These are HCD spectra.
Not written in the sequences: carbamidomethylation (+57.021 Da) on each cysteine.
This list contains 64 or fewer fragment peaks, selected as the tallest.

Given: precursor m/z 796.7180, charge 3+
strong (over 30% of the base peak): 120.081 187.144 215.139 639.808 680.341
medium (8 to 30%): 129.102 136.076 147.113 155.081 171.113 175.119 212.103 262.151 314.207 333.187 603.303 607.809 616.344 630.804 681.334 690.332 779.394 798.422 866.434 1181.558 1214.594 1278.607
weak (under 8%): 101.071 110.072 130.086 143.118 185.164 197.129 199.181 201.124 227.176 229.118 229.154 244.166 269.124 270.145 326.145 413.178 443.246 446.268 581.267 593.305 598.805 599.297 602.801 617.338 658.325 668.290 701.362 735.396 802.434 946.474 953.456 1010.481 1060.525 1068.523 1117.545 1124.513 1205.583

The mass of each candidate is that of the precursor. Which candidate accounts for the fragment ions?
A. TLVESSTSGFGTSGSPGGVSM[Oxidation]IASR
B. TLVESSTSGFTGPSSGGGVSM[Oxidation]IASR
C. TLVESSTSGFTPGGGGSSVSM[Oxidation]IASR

Option C. Number of matched b and y ions: 11 for A, 13 for B and 17 for C.

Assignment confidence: 99%
Fragment assignments:
175.12: y1
262.15: y2
333.19: y3
446.27: y4
593.31: y5
680.34: y6
779.39: y7
866.43: y8
953.46: y9
1010.48: y10
1181.56: y13
1278.61: y14
639.81: y14++
690.33: y15++
215.14: b2
314.21: b3
443.25: b4
616.34: y6-CH4SO
802.43: y8-CH4SO
607.81: y14-CH4SO++
630.80: y14-H2O++
681.33: y15-H2O++
197.13: b2-H2O
599.30: b6-H2O
187.14: a2
155.08: internal PG
201.12: internal VE-CO
212.10: internal PGG
229.12: internal VE
269.12: internal PGGG
326.15: internal PGGGG
413.18: internal PGGGGS
120.08: F immonium